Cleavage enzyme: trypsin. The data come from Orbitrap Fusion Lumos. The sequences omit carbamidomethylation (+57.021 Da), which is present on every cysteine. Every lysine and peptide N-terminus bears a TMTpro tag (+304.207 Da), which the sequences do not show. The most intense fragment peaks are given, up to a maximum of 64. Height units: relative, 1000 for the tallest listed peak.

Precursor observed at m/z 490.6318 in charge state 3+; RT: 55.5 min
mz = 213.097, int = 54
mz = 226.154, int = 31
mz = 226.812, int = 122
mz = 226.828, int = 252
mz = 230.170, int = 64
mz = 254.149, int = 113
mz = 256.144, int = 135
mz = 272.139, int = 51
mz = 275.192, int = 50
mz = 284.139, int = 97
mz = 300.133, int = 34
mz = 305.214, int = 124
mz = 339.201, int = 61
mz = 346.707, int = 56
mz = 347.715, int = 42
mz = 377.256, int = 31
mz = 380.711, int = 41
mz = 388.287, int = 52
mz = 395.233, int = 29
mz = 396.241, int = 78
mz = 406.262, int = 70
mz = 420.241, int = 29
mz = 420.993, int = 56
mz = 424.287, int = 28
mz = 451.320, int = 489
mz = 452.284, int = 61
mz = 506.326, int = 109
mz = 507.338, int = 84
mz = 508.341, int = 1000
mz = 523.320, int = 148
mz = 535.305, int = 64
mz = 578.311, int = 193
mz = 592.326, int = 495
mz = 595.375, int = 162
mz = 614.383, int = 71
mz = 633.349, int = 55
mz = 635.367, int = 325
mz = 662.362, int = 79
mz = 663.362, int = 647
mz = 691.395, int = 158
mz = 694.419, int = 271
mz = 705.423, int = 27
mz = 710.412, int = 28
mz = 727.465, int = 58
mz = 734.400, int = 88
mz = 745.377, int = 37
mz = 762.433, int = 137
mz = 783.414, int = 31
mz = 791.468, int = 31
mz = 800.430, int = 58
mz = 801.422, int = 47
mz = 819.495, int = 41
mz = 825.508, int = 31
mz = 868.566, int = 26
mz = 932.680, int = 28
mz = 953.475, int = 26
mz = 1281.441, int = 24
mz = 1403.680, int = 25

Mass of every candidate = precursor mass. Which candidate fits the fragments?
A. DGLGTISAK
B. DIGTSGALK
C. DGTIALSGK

C, DGTIALSGK.

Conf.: 99%
Fragment ions: intact tag 305.214, b1 420.241, y1 451.320, y2 508.341, b3 578.311, y3 595.375, b4 691.395, b5 762.433